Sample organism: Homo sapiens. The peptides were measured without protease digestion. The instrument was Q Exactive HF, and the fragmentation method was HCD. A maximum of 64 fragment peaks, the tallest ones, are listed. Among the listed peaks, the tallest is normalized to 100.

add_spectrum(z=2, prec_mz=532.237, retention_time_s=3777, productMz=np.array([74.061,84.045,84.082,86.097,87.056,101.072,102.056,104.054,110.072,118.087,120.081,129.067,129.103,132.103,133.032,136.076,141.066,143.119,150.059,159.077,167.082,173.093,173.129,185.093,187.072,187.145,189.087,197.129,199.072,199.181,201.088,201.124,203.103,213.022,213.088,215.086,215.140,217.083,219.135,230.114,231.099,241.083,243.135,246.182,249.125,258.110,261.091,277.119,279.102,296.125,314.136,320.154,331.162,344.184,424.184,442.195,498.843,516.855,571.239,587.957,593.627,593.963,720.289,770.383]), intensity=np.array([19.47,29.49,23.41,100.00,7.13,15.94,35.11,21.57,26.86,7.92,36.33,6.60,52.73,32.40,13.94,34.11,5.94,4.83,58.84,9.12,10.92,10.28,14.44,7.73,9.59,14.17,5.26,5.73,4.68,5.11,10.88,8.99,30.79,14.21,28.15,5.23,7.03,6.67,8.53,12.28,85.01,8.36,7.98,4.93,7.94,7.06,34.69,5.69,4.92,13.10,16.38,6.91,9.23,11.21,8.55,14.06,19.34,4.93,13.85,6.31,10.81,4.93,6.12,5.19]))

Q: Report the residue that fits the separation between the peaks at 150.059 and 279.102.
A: gap=129.043; residue=glutamate (E); residue mass=129.043

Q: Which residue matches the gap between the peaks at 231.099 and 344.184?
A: With a residue mass of 113.084, leucine or isoleucine (L/I) matches the gap of 113.085.

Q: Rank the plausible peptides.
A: TEIPDTQEM, probability 0.99

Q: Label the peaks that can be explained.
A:
* 150.059 = y1
* 279.102 = y2
* 720.289 = y6
* 231.099 = b2
* 344.184 = b3
* 261.091 = y2-H2O
* 213.088 = b2-H2O
* 74.061 = a1
* 203.103 = a2
* 296.125 = int. PDT-H2O
* 314.136 = int. PDT
* 442.195 = int. PDTQ
* 571.239 = int. PDTQE
* 84.045 = Imm-E-H2O
* 86.097 = Imm-L/I
* 101.072 = Imm-Q
* 102.056 = Imm-E
* 104.054 = Imm-M

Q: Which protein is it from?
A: Cap-specific mRNA (nucleoside-2'-O-)-methyltransferase 1 (CMTR1, Q8N1G2), residues 163 to 171.

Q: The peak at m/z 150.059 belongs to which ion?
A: Assignment for m/z 150.059: y1, i.e. the last residue (M), charge 1+.